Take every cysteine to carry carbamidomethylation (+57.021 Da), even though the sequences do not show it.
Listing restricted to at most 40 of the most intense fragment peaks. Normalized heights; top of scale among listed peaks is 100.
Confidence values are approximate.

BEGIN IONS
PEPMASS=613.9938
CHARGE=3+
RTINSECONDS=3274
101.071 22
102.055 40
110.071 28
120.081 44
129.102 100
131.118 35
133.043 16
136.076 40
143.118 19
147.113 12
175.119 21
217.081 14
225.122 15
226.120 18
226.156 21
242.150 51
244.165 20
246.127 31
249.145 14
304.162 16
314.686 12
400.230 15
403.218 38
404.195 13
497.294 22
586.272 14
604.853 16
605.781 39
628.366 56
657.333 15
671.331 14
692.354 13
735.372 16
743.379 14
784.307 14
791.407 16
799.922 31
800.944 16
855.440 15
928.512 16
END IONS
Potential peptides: {"LQLNKVDENGTPKPSSL": "80%"}
Neutral mass: 1838.960 Da
Peaks accounted for:
- y4, 403.22
- y6, 628.37
- y6²⁺, 314.69
- y14²⁺, 743.38
- y15²⁺, 799.92
- b2, 242.15
- y15-NH3²⁺, 791.41
- y16-NH3²⁺, 855.44
- b2-NH3, 225.12
- imm. Q, 101.07
- imm. E, 102.06

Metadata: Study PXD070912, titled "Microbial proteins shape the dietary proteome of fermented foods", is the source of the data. Sample details: material: tempeh; extract: SDS lysate, S-Trap tryptic peptides. The enzyme used for digestion was trypsin. Instrument = Orbitrap Exploris 480; fragmentation = HCD.